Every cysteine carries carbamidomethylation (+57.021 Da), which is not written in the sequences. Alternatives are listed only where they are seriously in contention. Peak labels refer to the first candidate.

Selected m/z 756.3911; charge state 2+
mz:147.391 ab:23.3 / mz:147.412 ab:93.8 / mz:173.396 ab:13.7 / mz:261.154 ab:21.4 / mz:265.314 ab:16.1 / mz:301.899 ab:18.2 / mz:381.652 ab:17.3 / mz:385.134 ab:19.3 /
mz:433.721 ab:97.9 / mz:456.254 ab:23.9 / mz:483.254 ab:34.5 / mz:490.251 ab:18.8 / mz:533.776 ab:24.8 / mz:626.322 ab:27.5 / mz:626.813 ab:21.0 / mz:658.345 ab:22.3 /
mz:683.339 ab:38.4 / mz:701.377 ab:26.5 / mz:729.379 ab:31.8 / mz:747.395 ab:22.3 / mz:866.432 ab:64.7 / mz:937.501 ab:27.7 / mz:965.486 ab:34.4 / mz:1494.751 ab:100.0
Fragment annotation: 261.154 y2 +NK | 456.254 b4 | 658.345 b6 +AM | 729.379 b7 +A | 866.432 b8 +H | 433.721 b8²⁺ | 965.486 b9 +V | 483.254 b9²⁺ | 533.776 b10²⁺ +T | 626.322 b12²⁺ +NA | 683.339 b13²⁺ +N | 701.377 a7 | 937.501 a9 | 747.395 p-H2O²⁺
Proposed peptides:
1) RIADAMAHVTNANK | 0.99
Mods: none | Elemental formula: C62H106N22O20S | Calculated mass: 1510.7674 Da | Mass error: +0.1 ppm | Intensity explained: 59% | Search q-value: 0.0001 | From protein: N-alpha-acetyltransferase 40 (LOC113498728, A0A7E5W2C7) | Precursor neutral mass: 1510.768 Da

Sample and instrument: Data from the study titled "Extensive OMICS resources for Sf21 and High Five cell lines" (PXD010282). Species listed for the study: Spodoptera frugiperda and Trichoplusia ni. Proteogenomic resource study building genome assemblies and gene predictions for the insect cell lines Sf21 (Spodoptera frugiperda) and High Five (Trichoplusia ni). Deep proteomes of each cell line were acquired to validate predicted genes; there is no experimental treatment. The sample: strain: High Five; material: cells; extract: tryptic peptides, high pH reversed-phase prefractionated; method: MaxQuant Andromeda peak list, HCD FTMS. The proteins had been digested by trypsin. Processing: isotope clusters collapsed and converted to charge 1; other peaks left as measured.